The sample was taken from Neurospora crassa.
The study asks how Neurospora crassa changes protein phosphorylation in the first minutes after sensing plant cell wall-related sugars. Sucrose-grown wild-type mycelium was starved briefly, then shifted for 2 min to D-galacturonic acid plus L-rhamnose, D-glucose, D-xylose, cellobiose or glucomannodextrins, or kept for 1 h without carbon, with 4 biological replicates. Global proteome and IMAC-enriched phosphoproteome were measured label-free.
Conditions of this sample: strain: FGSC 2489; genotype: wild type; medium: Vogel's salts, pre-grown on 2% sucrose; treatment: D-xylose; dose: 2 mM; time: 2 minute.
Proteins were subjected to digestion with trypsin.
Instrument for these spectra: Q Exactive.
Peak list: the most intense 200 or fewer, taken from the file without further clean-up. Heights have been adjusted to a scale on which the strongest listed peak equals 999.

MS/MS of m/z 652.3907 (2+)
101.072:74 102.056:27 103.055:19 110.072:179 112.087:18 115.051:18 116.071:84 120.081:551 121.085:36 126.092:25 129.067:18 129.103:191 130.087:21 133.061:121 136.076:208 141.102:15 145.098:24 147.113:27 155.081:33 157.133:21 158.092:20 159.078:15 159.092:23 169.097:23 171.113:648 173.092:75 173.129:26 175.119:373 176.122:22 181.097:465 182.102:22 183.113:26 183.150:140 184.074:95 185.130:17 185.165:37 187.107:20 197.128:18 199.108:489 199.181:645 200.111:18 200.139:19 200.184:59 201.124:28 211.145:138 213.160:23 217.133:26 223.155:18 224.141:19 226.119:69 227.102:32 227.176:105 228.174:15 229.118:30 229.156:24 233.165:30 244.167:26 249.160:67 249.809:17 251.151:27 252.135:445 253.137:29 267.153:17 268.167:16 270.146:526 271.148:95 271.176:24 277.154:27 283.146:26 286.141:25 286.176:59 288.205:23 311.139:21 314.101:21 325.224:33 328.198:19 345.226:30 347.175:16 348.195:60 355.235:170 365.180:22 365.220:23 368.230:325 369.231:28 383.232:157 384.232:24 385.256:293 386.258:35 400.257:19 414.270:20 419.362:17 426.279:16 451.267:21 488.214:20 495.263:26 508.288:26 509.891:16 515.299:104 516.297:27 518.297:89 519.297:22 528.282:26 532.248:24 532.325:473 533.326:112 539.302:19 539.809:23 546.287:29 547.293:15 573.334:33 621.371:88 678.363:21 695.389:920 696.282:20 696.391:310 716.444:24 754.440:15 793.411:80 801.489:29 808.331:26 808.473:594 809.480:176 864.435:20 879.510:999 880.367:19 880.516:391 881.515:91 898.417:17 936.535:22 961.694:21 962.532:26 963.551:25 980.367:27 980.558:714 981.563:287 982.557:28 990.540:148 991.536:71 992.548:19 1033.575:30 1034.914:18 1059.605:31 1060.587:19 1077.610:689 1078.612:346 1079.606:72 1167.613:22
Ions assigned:
* 175.12 = y1 +R
* 288.21 = y2 +L
* 385.26 = y3 +P
* 532.33 = y4 +F
* 695.39 = y5 +Y
* 348.20 = y5++
* 808.47 = y6 +L
* 879.51 = y7 +A
* 980.56 = y8 +T
* 1077.61 = y9 +P
* 227.18 = b2 +LI
* 158.09 = y1-NH3
* 271.18 = y2-NH3
* 368.23 = y3-NH3
* 515.30 = y4-NH3
* 678.36 = y5-NH3
* 1059.61 = y9-H2O
* 1060.59 = y9-NH3
* 199.18 = a2
* 145.10 = internal TA-CO
* 155.08 = internal TA-H2O
* 157.13 = internal AL-CO
* 171.11 = internal PT-CO
* 173.09 = internal TA
* 181.10 = internal PT-H2O
* 183.15 = internal IP-CO
* 185.13 = internal AL
* 199.11 = internal PT
* 211.15 = internal IP
* 249.16 = internal LY-CO
* 252.14 = internal PTA-H2O
* 268.17 = internal TAL-H2O
* 270.15 = internal PTA
* 277.15 = internal LY
* 283.15 = internal YF-CO
* 286.18 = internal TAL
* 311.14 = internal YF
* 383.23 = internal IPTA
* 495.26 = internal ALYF
* 112.09 = imm(R-NH3)
* 120.08 = imm(F)
* 136.08 = imm(Y)
* 121.09 = imm(F) M+1
* 176.12 = y1 M+1
* 182.10 = internal PT-H2O M+1
* 200.11 = internal PT M+1
* 200.18 = a2 M+1
* 253.14 = internal PTA-H2O M+1
* 271.15 = internal PTA M+1
* 369.23 = y3-NH3 M+1
* 384.23 = internal IPTA M+1
* 386.26 = y3 M+1
* 533.33 = y4 M+1
* 696.39 = y5 M+1
* 809.48 = y6 M+1
* 880.52 = y7 M+1
* 881.52 = y7 M+2
* 981.56 = y8 M+1
* 1078.61 = y9 M+1
* 1079.61 = y9 M+2
Best candidate: LIPTALYFPLR
Estimated probability: 0.99
Monoisotopic mass: 1302.7700 Da
Error: -2.4 ppm
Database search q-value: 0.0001
Neutral mass: 1302.767 Da